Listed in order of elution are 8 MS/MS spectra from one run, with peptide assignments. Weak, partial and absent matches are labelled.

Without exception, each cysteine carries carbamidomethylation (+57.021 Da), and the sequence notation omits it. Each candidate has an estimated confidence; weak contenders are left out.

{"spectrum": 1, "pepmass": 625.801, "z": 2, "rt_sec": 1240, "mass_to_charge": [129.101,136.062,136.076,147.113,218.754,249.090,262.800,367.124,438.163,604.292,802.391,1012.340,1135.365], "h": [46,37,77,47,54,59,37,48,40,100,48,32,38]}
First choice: M[+15.9949]TVTPTPSTDGK
Confidence: 90%
Modified residues: oxidation on M1
Measured neutral mass: 1249.587 Da
Ions assigned: 129.101 y1-H2O | 147.113 y1 | 249.090 b2 | 604.292 y6 | 802.391 y8

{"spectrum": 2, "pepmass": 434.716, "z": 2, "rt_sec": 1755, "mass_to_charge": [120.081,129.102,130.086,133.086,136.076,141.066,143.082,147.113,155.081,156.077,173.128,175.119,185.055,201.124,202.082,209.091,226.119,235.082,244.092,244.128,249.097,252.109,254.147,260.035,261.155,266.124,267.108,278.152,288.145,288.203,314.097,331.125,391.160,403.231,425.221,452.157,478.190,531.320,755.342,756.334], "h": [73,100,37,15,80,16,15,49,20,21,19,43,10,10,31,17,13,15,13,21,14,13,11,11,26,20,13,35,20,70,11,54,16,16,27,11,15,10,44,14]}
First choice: ISNEFMK
Confidence: 98%
Modified residues: none
Measured neutral mass: 867.417 Da
Ions assigned: 120.081 imm(F) | 129.102 y1-H2O | 130.086 y1-NH3 | 147.113 y1 | 173.128 a2 | 201.124 b2 | 278.152 y2 | 331.125 SNE internal | 391.160 NEF internal | 425.221 y3 | 755.342 y6

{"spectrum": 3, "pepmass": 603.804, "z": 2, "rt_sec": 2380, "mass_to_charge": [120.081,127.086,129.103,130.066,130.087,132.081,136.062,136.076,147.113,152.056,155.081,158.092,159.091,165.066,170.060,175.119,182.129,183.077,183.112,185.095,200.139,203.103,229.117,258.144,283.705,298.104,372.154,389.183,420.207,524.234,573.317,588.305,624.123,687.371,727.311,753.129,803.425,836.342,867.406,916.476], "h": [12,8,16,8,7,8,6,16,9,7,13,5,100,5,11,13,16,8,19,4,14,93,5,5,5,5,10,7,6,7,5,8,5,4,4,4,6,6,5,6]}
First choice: none found
Measured neutral mass: 1205.593 Da

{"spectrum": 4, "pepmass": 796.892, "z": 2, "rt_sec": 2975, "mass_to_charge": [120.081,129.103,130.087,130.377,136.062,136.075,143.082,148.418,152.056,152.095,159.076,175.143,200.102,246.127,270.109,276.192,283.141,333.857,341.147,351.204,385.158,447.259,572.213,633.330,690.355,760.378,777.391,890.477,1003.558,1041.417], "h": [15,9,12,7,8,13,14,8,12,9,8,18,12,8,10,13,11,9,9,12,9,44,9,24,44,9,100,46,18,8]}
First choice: no peptide assigned
Measured neutral mass: 1591.769 Da

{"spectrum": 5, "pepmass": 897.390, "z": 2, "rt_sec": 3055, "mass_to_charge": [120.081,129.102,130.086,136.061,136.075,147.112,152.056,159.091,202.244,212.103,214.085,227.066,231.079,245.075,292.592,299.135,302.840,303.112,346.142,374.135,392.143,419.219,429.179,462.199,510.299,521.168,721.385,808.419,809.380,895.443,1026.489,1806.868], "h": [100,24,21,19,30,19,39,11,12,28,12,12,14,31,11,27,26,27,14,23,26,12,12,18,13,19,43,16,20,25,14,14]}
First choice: EDFM[+15.9949]TQMSSPNSYLK
Confidence: 99%
Modified residues: oxidation on M4
Measured neutral mass: 1792.765 Da
Ions assigned: 120.081 imm(F) | 129.102 y1-H2O | 130.086 y1-NH3 | 136.075 imm(Y) | 147.112 y1 | 212.103 PN internal | 227.066 b2-H2O | 245.075 b2 | 299.135 SPN internal | 374.135 b3-H2O | 392.143 b3 | 462.199 PNSY internal | 521.168 b4-H2O | 721.385 y6 | 808.419 y7 | 895.443 y8 | 1026.489 y9

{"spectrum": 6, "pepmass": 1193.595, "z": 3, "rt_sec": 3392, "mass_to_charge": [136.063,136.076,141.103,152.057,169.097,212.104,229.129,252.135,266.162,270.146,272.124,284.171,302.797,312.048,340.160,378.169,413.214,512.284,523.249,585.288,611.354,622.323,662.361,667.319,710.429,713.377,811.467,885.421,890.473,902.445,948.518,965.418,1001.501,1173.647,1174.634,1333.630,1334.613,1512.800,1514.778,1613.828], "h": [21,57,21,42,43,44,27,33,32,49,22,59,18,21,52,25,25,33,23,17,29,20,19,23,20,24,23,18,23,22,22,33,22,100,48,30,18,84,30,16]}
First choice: GDVPATVTDKGDGLYDVVYTPNQPGAHTVVVEHK
Confidence: 90%
Modified residues: none
Measured neutral mass: 3577.763 Da
Ions assigned: 136.076 imm(Y) | 141.103 PA-CO internal | 169.097 PA internal | 212.104 PN internal | 252.135 PAT-H2O internal | 266.162 y2-H2O | 270.146 PAT internal | 272.124 b3 | 284.171 y2 | 340.160 PNQ internal | 378.169 YDV internal | 413.214 y3 | 512.284 y4 | 523.249 b6-H2O | 585.288 PATVTD internal | 611.354 y5 | 622.323 b7-H2O | 710.429 y6 | 811.467 y7 | 948.518 y8 | 1173.647 y11 | 1512.800 y14 | 1613.828 y15

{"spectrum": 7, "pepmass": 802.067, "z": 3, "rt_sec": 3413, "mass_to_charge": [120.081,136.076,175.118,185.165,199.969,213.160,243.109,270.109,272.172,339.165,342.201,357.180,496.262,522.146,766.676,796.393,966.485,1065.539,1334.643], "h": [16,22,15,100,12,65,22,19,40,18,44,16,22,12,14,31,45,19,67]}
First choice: LVEINMAGNQPGDVGLWNSHPR
Confidence: 90%
Modified residues: none
Measured neutral mass: 2403.179 Da
Ions assigned: 175.118 y1 | 185.165 a2 | 213.160 b2 | 243.109 NQ internal | 270.109 PGD internal | 272.172 y2 | 342.201 b3 | 496.262 y4 | 796.393 y6 | 966.485 y8 | 1065.539 y9 | 1334.643 y12

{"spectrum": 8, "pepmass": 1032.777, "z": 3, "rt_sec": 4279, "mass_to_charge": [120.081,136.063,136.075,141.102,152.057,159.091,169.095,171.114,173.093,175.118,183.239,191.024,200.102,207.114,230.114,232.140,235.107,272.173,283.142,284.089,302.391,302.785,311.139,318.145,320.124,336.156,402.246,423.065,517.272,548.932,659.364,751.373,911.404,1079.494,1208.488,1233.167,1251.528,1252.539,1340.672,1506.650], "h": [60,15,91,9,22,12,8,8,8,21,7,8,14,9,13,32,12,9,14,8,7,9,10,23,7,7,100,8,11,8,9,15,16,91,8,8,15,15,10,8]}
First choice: ATYAM[+15.9949]DGFYAQFYATQGDPACSFDGIGR
Confidence: 90%
Modified residues: oxidation on M5
Measured neutral mass: 3095.309 Da
Ions assigned: 120.081 imm(F) | 136.075 imm(Y) | 141.102 PA-CO internal | 169.095 PA internal | 171.114 GI internal | 173.093 b2 | 175.118 y1 | 200.102 AQ internal | 207.114 YA-CO internal | 230.114 TQ internal | 232.140 y2 | 235.107 YA internal | 283.142 FY-CO internal | 311.139 FY internal | 318.145 b3-H2O | 320.124 DGF internal | 336.156 b3 | 402.246 y4 | 517.272 y5 | 751.373 y7 | 911.404 y8 | 1079.494 y10

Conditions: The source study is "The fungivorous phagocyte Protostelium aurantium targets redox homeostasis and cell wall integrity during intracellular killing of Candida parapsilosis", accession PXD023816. The study's record names Lodderomyces parapsilosis and Planoprotostelium fungivorum. Recorded for this sample: material: amoeba trophozoite cytoplasmic granules; medium: 2 mM phosphate buffer with Candida parapsilosis as food; extract: 2% acetic acid extract of membrane pellet, 10 kDa concentrated. For digestion, trypsin was used. MS/MS acquired on Q Exactive HF.